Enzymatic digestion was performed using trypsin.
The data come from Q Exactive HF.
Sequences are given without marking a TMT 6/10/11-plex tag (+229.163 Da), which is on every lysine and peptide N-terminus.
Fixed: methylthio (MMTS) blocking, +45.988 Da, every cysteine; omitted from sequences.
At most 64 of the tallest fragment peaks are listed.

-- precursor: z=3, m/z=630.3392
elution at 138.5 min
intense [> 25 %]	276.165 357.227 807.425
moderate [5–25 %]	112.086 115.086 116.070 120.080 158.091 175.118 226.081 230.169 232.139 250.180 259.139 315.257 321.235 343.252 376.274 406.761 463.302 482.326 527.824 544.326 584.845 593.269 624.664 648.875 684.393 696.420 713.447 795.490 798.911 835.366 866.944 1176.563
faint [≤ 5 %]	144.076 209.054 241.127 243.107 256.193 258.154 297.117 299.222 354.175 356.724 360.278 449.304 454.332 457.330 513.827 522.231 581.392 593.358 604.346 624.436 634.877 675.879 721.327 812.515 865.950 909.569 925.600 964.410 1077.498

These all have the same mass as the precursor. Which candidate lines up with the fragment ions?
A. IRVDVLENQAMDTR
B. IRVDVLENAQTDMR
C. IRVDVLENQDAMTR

(A)
Tally of matched b and y ions: 22 for A, 18 for B and 20 for C.

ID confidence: 0.99
Annotation: 112.09 -> immonium R-17 | 158.09 -> y1-17 | 175.12 -> y1 | 230.17 -> tag ion | 243.11 -> int(NQ) | 250.18 -> b2^2 | 258.15 -> y2-18 | 259.14 -> y2-17 | 276.17 -> y2 | 315.26 -> a1 | 343.25 -> b1 | 357.23 -> b4^2 | 406.76 -> b5^2 | 463.30 -> b6^2 | 482.33 -> b2-17 | 522.23 -> y4 | 527.82 -> b7^2 | 581.39 -> b3-17 | 584.85 -> b8^2 | 593.27 -> y5 | 624.66 -> prec-17^3 | 648.88 -> b9^2 | 675.88 -> b10-17^2 | 684.39 -> b10^2 | 696.42 -> b4-17 | 713.45 -> b4 | 721.33 -> y6 | 795.49 -> b5-17 | 798.91 -> b12-17^2 | 807.43 -> b12^2 | 812.52 -> b5 | 835.37 -> y7 | 925.60 -> b6 | 964.41 -> y8 | 1077.50 -> y9 | 1176.56 -> y10